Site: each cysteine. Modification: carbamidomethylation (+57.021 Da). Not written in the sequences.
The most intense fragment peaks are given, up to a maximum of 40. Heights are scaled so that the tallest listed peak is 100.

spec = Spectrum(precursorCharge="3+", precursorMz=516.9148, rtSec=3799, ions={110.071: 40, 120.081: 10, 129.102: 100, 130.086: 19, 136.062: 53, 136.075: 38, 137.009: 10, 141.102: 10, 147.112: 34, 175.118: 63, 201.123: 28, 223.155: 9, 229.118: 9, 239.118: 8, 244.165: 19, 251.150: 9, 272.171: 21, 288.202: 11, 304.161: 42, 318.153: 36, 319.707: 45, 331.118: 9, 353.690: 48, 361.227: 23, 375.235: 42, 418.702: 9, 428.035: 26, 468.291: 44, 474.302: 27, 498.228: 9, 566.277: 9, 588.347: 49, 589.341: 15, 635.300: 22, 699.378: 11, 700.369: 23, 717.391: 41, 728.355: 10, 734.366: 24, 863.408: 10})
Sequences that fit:
#1 RHNSAS(+79.97)VENVSLR (confidence 55%)
#2 RHNS(+79.97)ASVENVSLR (confidence 40%)
Neutral mass: 1547.723 Da
Labelled peaks, taking the likeliest candidate: 110.07: imm H, 175.12: y1, 239.12: b4-H2O(2+), 288.20: y2, 318.15: b6-H3PO4(2+), 375.24: y3, 474.30: y4, 566.28: b5, 588.35: y5, 635.30: b6-H3PO4, 699.38: y6-H2O, 700.37: y6-NH3, 717.39: y6, 734.37: b7-H3PO4, 863.41: b8-H3PO4

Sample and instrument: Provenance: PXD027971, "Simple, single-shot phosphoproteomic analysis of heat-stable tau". The study's record names Macaca mulatta and Rattus norvegicus. Sample conditions: material: dorsolateral prefrontal cortex; time: 25.3 years of age; age group: aged; extract: heat-stable fraction, TiO2 phosphopeptide enrichment. The protease here was trypsin. The mass spectrometer used for acquisition was Q Exactive.